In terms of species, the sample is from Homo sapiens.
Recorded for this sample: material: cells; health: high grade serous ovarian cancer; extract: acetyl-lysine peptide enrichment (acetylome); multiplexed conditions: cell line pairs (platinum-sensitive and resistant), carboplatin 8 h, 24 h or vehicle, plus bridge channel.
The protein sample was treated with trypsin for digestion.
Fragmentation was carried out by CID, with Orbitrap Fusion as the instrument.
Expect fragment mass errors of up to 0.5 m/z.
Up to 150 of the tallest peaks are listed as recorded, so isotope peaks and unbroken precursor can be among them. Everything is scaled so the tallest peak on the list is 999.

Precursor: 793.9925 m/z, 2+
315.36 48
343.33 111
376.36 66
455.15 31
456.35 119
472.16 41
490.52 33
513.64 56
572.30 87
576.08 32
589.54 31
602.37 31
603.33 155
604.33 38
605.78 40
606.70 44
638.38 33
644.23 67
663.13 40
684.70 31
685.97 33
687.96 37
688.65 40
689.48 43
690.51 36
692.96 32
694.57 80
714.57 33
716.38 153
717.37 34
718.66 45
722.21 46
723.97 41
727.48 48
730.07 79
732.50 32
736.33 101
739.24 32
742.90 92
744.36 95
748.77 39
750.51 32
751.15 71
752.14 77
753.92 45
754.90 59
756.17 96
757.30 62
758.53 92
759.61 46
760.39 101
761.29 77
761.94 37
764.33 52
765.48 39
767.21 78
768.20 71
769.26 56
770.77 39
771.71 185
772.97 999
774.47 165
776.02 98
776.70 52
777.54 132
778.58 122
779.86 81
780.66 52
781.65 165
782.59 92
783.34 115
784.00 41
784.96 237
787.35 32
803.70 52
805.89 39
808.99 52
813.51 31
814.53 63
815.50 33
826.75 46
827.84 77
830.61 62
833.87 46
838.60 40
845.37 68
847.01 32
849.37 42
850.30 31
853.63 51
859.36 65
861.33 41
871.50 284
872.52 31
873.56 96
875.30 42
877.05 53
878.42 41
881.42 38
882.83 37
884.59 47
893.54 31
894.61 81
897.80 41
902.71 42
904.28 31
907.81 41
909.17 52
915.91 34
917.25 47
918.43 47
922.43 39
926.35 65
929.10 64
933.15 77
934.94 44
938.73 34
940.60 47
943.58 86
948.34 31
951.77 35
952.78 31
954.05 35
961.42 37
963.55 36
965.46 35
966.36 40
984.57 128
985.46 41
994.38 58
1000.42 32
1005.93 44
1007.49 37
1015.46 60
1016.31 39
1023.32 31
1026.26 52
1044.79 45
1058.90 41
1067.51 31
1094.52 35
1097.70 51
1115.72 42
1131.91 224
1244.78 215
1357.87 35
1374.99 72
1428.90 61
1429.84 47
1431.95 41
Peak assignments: b1 343.33 | b2 456.35 | b3 603.33 | b3 isotope 604.33 | b4 716.38 | b4 isotope 717.37 | precursor-H2O^2+ 784.96 | y8 814.53 | y8 isotope 815.50 | b6 830.61 | y9 871.50 | y9 isotope 872.52 | b7 943.58 | y10 984.57 | y10 isotope 985.46 | b8 1044.79 | b9-H2O 1097.70 | b9 1115.72 | y12 1244.78
Best match: (tmt)-ILFIGGITAPTVR (confidence 99%)
Modifications: a TMT 6/10/11-plex tag on the N-terminus | Theoretical neutral mass: 1585.9759 Da | Precursor mass error: -3.4 ppm | Explained intensity: 19% | Backbone bonds with an ion: 9 of 12 | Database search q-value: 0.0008 | Protein match: Phosphatidylserine synthase 1 (PTDSS1, P48651) | Residues: 324-336 | Organism: Homo sapiens | Stretches of unproven order: P10-R13